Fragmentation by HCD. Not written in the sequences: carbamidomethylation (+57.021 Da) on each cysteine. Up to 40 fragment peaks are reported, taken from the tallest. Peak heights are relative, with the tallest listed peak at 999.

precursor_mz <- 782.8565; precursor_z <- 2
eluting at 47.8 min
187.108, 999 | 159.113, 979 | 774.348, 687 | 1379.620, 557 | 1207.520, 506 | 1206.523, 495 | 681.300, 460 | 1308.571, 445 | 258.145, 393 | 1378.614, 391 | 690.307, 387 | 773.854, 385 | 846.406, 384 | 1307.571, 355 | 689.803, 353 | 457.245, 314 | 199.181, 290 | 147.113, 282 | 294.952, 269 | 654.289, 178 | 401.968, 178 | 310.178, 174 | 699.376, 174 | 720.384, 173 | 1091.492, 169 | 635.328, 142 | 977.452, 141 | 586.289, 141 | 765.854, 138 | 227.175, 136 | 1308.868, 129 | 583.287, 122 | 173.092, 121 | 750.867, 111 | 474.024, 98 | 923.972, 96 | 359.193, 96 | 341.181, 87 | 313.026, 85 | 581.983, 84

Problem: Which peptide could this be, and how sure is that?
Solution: SVATDNMM[+15.9949]LEFYK - high, 95%

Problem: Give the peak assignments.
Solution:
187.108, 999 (b2+) | 159.113, 979 (a2+) | 774.348, 687 (p-NH3++) | 1379.620, 557 (y11+ iso1) | 1207.520, 506 (y9+ iso1) | 1206.523, 495 (y9+) | 681.300, 460 (y11-NH3++) | 1308.571, 445 (y10+ iso1) | 258.145, 393 (b3+) | 1378.614, 391 (y11+) | 690.307, 387 (y11++ iso1) | 773.854, 385 (p-H2O++) | 846.406, 384 (y6+) | 1307.571, 355 (y10+) | 689.803, 353 (y11++) | 457.245, 314 (y3+) | 199.181, 290 (none) | 147.113, 282 (y1+) | 294.952, 269 (none) | 654.289, 178 (y10++) | 401.968, 178 (none) | 310.178, 174 (y2+) | 699.376, 174 (y5+) | 720.384, 173 (none) | 1091.492, 169 (y8+) | 635.328, 142 (none) | 977.452, 141 (y7+) | 586.289, 141 (y4+) | 765.854, 138 (none) | 227.175, 136 (none) | 1308.868, 129 (none) | 583.287, 122 (none) | 173.092, 121 (int. AT) | 750.867, 111 (none) | 474.024, 98 (none) | 923.972, 96 (none) | 359.193, 96 (b4+) | 341.181, 87 (b4-H2O+) | 313.026, 85 (none) | 581.983, 84 (none)